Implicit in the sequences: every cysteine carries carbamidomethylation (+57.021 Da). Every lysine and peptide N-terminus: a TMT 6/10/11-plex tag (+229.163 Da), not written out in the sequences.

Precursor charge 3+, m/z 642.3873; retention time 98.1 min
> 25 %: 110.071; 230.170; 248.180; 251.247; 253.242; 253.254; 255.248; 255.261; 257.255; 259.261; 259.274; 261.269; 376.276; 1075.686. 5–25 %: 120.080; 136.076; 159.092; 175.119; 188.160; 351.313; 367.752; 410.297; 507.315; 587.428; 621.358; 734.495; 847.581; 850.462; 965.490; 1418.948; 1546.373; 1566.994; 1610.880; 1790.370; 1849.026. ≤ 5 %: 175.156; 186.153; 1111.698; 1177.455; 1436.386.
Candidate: KFILDTQNMK [0.90]
Elemental formula: C79[13C]12H152N17[15N]3O22S
Theoretical neutral mass: 1924.1424 Da
Precursor error: -1.2 ppm
Backbone bonds with an ion: 8 of 9
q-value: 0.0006
Measured neutral mass: 1924.140 Da
What each peak is: imm F 120.080; whole tag 230.170; b2++ 367.752; y1 376.276; y2 507.315; b1 587.428; y3 621.358; b2 734.495; b3 847.581; y5 850.462; y6 965.490; b5 1075.686

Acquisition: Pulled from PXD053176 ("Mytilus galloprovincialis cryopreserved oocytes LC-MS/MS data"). Taxonomy: Mytilus galloprovincialis. enzyme=trypsin. Instrument | LTQ Orbitrap Elite.